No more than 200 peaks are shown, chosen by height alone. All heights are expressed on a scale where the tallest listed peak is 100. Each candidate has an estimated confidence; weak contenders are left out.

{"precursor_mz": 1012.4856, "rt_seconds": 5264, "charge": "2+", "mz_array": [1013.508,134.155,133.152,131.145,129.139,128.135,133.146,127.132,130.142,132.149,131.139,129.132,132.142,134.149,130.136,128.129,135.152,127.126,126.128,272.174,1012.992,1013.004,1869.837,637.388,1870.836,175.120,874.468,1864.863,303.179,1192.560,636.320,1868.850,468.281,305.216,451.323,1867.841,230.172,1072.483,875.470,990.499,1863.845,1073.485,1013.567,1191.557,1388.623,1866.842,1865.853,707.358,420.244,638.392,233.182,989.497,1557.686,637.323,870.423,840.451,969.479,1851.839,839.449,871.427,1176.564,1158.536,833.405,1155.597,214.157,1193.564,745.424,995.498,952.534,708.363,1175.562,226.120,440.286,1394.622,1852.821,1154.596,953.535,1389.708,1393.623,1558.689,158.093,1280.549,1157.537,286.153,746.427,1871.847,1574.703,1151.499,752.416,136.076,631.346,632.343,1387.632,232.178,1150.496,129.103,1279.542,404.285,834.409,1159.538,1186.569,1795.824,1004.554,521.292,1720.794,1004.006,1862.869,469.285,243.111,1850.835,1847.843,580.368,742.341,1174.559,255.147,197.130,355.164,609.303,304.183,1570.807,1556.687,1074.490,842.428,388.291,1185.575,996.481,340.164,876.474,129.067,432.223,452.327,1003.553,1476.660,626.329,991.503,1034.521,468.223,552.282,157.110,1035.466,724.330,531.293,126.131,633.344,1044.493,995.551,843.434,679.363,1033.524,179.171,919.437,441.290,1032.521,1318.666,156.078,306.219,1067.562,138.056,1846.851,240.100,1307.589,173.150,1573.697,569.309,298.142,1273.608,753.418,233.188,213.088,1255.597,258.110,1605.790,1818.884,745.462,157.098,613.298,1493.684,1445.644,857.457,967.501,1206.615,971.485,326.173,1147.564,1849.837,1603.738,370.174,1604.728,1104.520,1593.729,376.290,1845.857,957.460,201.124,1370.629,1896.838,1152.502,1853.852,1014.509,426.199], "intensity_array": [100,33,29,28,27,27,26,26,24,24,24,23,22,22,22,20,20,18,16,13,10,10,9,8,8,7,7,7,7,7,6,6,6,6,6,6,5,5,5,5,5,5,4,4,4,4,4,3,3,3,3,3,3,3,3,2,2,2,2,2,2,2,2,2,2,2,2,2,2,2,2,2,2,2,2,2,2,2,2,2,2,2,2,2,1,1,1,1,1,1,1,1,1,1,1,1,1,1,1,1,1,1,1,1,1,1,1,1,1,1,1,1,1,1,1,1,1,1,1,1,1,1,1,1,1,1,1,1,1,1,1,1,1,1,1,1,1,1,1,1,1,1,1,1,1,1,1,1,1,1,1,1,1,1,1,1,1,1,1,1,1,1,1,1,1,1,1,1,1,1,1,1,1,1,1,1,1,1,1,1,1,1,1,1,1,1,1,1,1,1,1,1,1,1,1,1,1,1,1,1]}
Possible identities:
1. (+304.21)-YYSDSDDELTVEQR | 99%
Modified residues: a TMTpro tag on the N-terminus | Formula: C80[13C]7H131N19[15N]2O34 | Calculated monoisotopic mass: 2022.9343 Da | Error: +11.0 ppm | Share of listed intensity explained: 58% | Backbone bonds with an ion: 11 of 13 | From protein: Biorientation of chromosomes in cell division protein 1-like 1 (Bod1l, E9Q6J5) | Protein's organism: Mus musculus | Observed mass: 2022.957 Da | Stretches of unproven order: S3-D4, L9-T10
Fragment matches:
mz,ion
126.128,tag reporter
126.131,tag reporter
127.126,tag reporter
127.132,tag reporter
128.129,tag reporter
128.135,tag reporter
129.132,tag reporter
129.139,tag reporter
130.136,tag reporter
130.142,tag reporter
131.139,tag reporter
131.145,tag reporter
132.142,tag reporter
132.149,tag reporter
133.146,tag reporter
133.152,tag reporter
134.149,tag reporter
134.155,tag reporter
135.152,tag reporter
136.076,Imm-Y
157.110,y1-H2O
158.093,y1-NH3
175.120,y1
286.153,y2-NH3
303.179,y2
304.183,y2 iso1
305.216,whole tag
306.219,whole tag iso1
432.223,y3
440.286,a1
441.290,a1 iso1
468.281,b1
469.285,b1 iso1
531.293,y4
631.346,b2
745.424,y6
746.427,y6 iso1
833.405,b4
834.409,b4 iso1
874.468,y7
875.470,y7 iso1
876.474,y7 iso2
971.485,y8-H2O
989.497,y8
1035.466,b6
1104.520,y9
1150.496,b7
1151.499,b7 iso1
1152.502,b7 iso2
1191.557,y10
1279.542,b8
1280.549,b8 iso1
1393.623,y12
1394.622,y12 iso1
1493.684,b10
1556.687,y13
1849.837,b13
1850.835,b13 iso1
1851.839,b13 iso2

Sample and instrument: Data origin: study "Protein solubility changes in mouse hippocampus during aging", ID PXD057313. Species sampled: Mus musculus. Hippocampal tissue fractions run on short gels, in-gel trypsin digestion, TMT18-plex labelling, pooled, basic pH RP fractionation, nano C18 90 min gradient LC-MS/MS on Orbitrap Exploris 480, data-dependent HCD. The sample: run type: fraction series; material: hippocampus; fraction: 15. Proteins were subjected to digestion with trypsin. Acquired on Orbitrap Exploris 480 with HCD.